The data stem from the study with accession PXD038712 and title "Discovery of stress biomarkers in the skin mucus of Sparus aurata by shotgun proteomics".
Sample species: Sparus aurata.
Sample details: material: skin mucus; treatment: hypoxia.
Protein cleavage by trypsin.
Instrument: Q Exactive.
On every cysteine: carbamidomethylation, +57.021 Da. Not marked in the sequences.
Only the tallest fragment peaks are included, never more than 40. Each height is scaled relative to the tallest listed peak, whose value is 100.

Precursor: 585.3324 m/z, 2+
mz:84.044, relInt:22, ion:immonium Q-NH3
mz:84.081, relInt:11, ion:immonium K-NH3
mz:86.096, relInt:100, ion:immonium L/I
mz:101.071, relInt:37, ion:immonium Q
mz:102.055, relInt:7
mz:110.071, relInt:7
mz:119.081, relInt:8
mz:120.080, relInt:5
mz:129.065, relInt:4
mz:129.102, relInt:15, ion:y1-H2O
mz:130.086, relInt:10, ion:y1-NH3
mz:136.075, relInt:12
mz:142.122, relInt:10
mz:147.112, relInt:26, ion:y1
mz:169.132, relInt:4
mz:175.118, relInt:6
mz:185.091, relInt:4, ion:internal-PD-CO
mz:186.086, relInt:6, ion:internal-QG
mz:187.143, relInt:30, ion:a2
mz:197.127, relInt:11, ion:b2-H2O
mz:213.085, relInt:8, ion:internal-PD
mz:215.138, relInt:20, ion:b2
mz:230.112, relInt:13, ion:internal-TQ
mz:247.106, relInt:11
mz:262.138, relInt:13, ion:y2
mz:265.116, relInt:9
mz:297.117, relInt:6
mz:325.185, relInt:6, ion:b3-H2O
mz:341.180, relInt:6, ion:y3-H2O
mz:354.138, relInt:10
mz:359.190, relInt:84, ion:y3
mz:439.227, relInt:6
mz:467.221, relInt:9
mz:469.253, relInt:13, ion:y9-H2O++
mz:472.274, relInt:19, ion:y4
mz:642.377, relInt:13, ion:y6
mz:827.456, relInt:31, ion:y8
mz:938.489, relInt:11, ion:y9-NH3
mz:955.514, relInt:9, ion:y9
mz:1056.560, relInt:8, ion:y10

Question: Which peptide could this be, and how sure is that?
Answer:
1. ITQGQGLLPDK [99%]